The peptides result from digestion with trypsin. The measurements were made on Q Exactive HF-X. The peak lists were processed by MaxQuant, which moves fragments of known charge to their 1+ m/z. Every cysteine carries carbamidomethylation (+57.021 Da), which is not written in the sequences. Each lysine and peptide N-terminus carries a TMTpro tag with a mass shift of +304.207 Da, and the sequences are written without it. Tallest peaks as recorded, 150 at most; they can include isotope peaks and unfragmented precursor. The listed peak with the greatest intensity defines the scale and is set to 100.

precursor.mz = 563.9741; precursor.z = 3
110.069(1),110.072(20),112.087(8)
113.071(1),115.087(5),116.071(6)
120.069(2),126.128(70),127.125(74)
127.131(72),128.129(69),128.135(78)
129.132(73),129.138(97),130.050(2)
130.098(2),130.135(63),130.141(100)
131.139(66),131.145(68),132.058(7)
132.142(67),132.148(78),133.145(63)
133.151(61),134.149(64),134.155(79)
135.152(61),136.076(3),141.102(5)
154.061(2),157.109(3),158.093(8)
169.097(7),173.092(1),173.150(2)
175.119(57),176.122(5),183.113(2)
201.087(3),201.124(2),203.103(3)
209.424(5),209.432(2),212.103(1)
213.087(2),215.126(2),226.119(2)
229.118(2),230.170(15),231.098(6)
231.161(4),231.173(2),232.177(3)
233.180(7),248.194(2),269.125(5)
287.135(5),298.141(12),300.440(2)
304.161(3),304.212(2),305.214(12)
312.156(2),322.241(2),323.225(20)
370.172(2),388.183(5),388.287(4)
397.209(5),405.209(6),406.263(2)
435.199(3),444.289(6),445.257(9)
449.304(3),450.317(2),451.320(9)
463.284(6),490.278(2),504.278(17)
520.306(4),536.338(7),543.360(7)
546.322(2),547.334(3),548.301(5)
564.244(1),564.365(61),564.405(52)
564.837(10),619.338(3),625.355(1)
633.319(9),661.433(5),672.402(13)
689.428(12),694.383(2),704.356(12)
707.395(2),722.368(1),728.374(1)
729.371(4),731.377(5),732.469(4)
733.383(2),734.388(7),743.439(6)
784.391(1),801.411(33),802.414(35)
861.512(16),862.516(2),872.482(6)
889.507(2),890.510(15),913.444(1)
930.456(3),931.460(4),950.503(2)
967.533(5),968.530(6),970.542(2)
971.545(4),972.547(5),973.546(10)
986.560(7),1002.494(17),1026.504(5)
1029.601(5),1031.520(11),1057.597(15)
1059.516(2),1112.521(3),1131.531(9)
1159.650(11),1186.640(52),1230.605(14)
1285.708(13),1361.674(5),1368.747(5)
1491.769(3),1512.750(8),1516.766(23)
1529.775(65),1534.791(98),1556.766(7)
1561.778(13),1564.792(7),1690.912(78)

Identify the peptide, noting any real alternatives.
RVEAEPAEVTER
Conf.: 0.99

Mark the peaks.
112.09: Imm-R-NH3 | 126.13: reporter | 127.13: reporter | 127.13: reporter | 128.13: reporter | 128.14: reporter | 129.13: reporter | 129.14: reporter | 130.14: reporter | 130.14: reporter | 131.14: reporter | 131.15: reporter | 132.14: reporter | 132.15: reporter | 133.15: reporter | 133.15: reporter | 134.15: reporter | 134.16: reporter | 135.15: reporter | 157.11: y1-H2O | 158.09: y1-NH3 | 175.12: y1 | 176.12: y1 iso1 | 231.16: b1^2 | 287.14: y2-NH3 | 298.14: int. AEP | 304.16: y2 | 305.21: intact tag | 388.18: y3-NH3 | 397.21: int. PAEV | 405.21: y3 | 445.26: b5^2 | 504.28: y4 | 543.36: b2-NH3 | 633.32: y5 | 661.43: a3 | 672.40: b3-NH3 | 689.43: b3 | 704.36: y6 | 743.44: b4-NH3 | 784.39: y7-NH3 | 801.41: y7 | 861.51: a5 | 862.52: a5 iso1 | 872.48: b5-NH3 | 889.51: b5 | 930.46: y8 | 931.46: y8 iso1 | 986.56: b6 | 1029.60: a7 | 1057.60: b7 | 1112.52: y10-H2O | 1186.64: b8 | 1285.71: b9 | 1368.75: b10-H2O

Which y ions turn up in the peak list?
y1, y2, y3, y4, y5, y6, y7 and y8.